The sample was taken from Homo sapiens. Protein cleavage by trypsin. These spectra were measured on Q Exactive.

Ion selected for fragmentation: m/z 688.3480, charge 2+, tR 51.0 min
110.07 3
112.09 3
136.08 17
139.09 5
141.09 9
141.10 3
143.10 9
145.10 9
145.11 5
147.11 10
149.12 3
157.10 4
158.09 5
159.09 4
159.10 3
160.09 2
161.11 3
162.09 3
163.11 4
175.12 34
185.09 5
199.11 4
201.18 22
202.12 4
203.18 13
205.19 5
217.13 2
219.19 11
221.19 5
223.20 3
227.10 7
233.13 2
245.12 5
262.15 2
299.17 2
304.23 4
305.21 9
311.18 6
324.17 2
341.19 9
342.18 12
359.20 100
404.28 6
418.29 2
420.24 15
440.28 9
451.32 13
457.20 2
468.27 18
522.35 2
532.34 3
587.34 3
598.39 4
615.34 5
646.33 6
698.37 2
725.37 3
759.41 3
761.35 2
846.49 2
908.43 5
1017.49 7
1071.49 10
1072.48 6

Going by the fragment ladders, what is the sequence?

Precursor: m/z 688.3480; charge: 2+; neutral mass: 1374.681 Da.

Here is the y series, read from the C-terminus and starting from water plus a proton (19.018):
y1 175.12: +156.10 = R
y2 262.15: +87.03 = S
y3 359.20: +97.05 = P
y 761.35: +402.15 = a gap (residues unknown)
y 908.43: +147.08 = F
Spacing between the final y ion and MH+: 467.26 = Y with the terminal +304.21

Beginning at a proton (1.007), read the b ions from the N-terminus:
b1 468.27: +467.26 = Y with the terminal +304.21
b2 615.34: +147.07 = F
b 1017.49: +402.15 = a gap (residues unknown)
Going from the last b ion to the whole peptide (MH+ minus water): 340.19 = a gap (residues unknown)

What the steps support is [+304.2054]-YF[402.15 Da]PSR; they leave the rest open.

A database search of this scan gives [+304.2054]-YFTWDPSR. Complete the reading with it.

The gap of 402.15 is TWD, calculated 402.154.
The whole peptide comes to 1374.688 Da, against 1374.681 measured.

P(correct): 98%
Fragment annotation: 359.20 y3 | 175.12 y1 | 468.27 b1 | 136.08 immonium Y | 342.18 y3-NH3 | 341.19 y3-H2O | 440.28 a1 | 1017.49 b5 | 245.12 y2-NH3 | 908.43 y7 | 615.34 b2 | 185.09 internal PS | 158.09 y1-NH3 | 159.09 immonium W | 157.10 internal PS-CO | 112.09 immonium R-NH3 | 587.34 a2 | 457.20 y4-NH3 | 698.37 b3-H2O | 761.35 y6 | 262.15 y2